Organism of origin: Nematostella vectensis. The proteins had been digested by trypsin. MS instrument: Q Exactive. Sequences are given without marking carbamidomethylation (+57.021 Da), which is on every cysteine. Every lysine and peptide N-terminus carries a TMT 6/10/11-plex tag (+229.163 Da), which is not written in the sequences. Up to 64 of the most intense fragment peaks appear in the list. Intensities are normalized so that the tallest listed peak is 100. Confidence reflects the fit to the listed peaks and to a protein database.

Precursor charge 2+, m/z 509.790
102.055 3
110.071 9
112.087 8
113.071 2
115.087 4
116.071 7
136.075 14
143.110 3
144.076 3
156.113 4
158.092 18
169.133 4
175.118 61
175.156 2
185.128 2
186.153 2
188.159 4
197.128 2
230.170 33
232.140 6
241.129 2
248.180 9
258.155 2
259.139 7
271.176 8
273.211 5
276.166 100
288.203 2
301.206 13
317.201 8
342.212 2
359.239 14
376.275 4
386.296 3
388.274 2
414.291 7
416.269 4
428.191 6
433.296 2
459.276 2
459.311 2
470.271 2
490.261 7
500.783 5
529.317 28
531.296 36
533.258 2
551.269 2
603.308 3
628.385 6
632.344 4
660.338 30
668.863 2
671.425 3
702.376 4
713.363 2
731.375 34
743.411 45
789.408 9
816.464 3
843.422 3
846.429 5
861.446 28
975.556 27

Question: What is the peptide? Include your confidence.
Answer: AIDVDTR, secure, 99%

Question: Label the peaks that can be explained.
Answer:
112.09  R-NH3 immonium
158.09  y1-NH3
175.12  y1
230.17  whole tag
258.16  y2-H2O
259.14  y2-NH3
273.21  a1
276.17  y2
301.21  b1
386.30  a2
414.29  b2
490.26  y4
500.78  precursor-H2O²⁺
529.32  b3
628.39  b4
743.41  b5

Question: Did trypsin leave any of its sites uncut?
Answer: There are none.

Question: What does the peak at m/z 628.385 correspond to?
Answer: You are looking at b4 at m/z 628.385, which corresponds to the first 4 residues (AIDV), charge 1+.

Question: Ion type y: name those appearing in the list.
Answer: y1, y2 and y4.

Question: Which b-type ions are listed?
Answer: b1, b2, b3, b4 and b5.